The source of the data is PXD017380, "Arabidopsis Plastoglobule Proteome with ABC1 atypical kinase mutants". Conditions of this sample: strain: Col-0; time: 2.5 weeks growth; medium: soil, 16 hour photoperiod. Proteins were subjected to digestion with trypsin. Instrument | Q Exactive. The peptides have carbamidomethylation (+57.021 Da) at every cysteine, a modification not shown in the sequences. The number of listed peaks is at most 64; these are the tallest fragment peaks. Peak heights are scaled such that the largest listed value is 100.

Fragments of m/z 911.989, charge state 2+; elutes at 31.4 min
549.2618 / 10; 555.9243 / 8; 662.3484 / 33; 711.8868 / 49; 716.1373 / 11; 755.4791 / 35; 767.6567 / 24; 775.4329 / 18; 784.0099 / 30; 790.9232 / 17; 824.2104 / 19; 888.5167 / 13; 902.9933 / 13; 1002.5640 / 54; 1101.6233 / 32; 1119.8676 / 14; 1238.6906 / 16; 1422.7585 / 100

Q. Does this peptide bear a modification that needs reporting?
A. No, none.

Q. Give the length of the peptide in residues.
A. Peptide length = 17 residues.

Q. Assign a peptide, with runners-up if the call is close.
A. LEASPSHVNLILSTEGR [high, 99%]

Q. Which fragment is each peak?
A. 549.2618 (y5); 662.3484 (y6); 711.8868 (y13++); 775.4329 (y7); 790.9232 (y15++); 888.5167 (y8); 902.9933 (p-H2O++); 1002.5640 (y9); 1101.6233 (y10); 1238.6906 (y11); 1422.7585 (y13)

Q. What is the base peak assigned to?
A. The signal at m/z 1422.7585 is annotated y13: the last 13 residues (PSHVNLILSTEGR), charge 1+.

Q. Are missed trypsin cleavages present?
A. None present.